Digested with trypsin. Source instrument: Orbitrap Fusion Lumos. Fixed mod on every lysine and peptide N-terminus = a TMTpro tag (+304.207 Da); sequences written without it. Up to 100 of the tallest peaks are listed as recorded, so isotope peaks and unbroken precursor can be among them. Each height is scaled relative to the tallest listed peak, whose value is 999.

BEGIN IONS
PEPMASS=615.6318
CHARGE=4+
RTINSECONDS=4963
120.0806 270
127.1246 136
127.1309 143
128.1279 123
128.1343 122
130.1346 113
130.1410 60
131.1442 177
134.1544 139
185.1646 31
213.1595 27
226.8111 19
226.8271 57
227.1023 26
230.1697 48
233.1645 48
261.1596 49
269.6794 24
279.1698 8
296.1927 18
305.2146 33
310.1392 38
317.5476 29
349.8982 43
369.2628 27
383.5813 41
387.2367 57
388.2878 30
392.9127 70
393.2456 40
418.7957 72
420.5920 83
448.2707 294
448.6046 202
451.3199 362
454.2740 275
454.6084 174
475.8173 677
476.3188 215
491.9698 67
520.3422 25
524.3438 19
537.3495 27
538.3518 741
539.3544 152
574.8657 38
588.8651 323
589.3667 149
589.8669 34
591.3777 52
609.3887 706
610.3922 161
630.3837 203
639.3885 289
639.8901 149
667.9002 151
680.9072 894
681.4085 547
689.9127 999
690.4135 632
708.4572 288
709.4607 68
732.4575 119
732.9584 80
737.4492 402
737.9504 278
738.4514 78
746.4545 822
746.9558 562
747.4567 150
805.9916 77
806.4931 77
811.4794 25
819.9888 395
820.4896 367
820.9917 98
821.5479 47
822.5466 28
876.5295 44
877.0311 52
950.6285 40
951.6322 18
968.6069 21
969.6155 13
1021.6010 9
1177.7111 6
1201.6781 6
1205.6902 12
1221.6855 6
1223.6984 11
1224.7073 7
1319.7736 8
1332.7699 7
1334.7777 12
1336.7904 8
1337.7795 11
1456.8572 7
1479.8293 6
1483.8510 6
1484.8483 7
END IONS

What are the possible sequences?
KVNPETTLFLVASK (0.99)

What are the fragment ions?
689.9127: b7²⁺
680.9072: b7-H2O²⁺
746.4545: b8²⁺
538.3518: y2
609.3887: y3
475.8173: b3²⁺
690.4135: b7²⁺ 13C
746.9558: b8²⁺ 13C
681.4085: b7-H2O²⁺ 13C
737.4492: b8-H2O²⁺
819.9888: b9²⁺
820.4896: b9²⁺ 13C
451.3199: y1
588.8651: b5²⁺
639.3885: b6²⁺
708.4572: y4
737.9504: b8-H2O²⁺ 13C
120.0806: imm. F
476.3188: b3²⁺ 13C
630.3837: b6-H2O²⁺
131.1442: reporter ion
610.3922: y3 13C
539.3544: y2 13C
747.4567: b8²⁺ 13C2
639.8901: b6²⁺ 13C
589.3667: b5²⁺ 13C
127.1309: reporter ion
134.1544: reporter ion
127.1246: reporter ion
128.1279: reporter ion
128.1343: reporter ion
130.1346: reporter ion
820.9917: b9²⁺ 13C2
738.4514: b8-H2O²⁺ 13C2
418.7957: b2²⁺
709.4607: y4 13C
130.1410: reporter ion
877.0311: b10²⁺ 13C
591.3777: y3-H2O
261.1596: LF internal
233.1645: LF-CO internal
821.5479: y5
876.5295: b10²⁺
950.6285: b3
589.8669: b5²⁺ 13C2
305.2146: whole tag
185.1646: LV-CO internal
822.5466: y5 13C
369.2628: b1²⁺
213.1595: LV internal
227.1023: PE internal
520.3422: y2-H2O
811.4794: b9-NH3²⁺
269.6794: y2²⁺
968.6069: y6
524.3438: b4²⁺
296.1927: y3-H2O²⁺
951.6322: b3 13C
969.6155: y6 13C

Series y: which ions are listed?
y1, y2, y3, y4, y5 and y6.

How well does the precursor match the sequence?
The expected m/z is 615.6318, making the error 0.0 ppm.